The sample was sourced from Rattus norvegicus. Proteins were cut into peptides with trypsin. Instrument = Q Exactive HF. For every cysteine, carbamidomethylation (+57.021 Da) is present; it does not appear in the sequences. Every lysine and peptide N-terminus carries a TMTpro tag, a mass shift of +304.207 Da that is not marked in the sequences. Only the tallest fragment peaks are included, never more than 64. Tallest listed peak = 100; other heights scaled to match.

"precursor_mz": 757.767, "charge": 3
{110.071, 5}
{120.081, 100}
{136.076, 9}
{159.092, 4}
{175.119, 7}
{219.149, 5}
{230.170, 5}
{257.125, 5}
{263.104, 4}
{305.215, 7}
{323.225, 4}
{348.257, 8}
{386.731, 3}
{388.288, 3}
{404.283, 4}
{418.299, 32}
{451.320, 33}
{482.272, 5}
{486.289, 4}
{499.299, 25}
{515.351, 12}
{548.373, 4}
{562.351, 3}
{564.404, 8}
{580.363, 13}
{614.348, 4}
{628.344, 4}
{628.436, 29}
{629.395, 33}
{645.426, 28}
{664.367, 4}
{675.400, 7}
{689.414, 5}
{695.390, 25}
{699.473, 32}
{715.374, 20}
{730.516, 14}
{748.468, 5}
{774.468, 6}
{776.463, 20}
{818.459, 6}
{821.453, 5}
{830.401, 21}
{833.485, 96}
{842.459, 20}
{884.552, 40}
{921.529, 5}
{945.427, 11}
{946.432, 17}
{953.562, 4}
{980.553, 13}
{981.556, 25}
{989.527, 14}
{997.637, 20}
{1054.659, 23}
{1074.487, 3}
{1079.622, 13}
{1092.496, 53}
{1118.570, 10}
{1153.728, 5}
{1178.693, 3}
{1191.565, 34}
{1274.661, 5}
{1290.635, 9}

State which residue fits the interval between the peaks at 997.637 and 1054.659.
The match is glycine (G): gap 57.022, residue mass 57.021.

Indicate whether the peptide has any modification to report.
The answer is no.

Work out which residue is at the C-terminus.
It is lysine (K).

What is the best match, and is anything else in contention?
PLLAGQLGVEFFDEK
Assignment confidence: 0.98

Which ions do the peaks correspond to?
120.081 F immonium; 257.125 internal AGQ; 305.215 cleaved tag; 451.320 y1; 515.351 b2; 562.351 y2-H2O; 580.363 y2; 628.436 b3; 695.390 y3; 699.473 b4; 842.459 y4; 884.552 b6; 989.527 y5; 997.637 b7; 1054.659 b8; 1118.570 y6; 1153.728 b9; 1274.661 y8

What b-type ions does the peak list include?
b2, b3, b4, b6, b7, b8 and b9.

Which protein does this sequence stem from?
Serine/threonine-protein phosphatase 2A 65 kDa regulatory subunit A beta isoform (Ppp2r1b, Q4QQT4), residues 440 to 454; it is shared, with other genes numbering 2.

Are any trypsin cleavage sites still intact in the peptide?
No, none.

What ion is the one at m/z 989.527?
You are looking at y5 at m/z 989.527, which corresponds to the last 5 residues (FFDEK), charge 1+.